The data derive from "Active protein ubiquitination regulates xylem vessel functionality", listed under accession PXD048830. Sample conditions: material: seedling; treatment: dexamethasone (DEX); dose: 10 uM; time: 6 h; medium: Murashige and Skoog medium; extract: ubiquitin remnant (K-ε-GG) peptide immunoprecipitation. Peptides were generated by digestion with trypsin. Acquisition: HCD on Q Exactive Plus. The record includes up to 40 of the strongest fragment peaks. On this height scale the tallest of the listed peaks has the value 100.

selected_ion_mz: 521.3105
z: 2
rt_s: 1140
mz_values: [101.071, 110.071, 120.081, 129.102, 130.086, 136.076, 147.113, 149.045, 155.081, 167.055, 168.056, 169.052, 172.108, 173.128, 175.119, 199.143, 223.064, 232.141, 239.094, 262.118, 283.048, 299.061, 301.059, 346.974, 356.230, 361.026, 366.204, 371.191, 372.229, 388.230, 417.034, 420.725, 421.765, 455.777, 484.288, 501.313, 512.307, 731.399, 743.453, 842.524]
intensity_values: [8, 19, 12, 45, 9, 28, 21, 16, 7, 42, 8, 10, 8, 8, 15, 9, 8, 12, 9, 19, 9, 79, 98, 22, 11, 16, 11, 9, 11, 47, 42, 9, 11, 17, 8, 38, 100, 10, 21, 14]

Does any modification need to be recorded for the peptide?
Affirmative: a diglycine remnant of ubiquitin on K4.

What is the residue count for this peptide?
It contains 9 residues.

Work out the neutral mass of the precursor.
1040.606 Da, which is the difference m/z − 1.00728 multiplied by 2.

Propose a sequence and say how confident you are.
1) QAVK(gg)LGVGR [99%]

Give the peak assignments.
175.119: y1; 232.141: y2; 388.230: y4; 501.313: y5; 743.453: y6; 372.229: y6^2; 842.524: y7; 421.765: y7^2; 484.288: y5-NH3; 101.071: a1; 172.108: a2; 512.307: precursor-H2O^2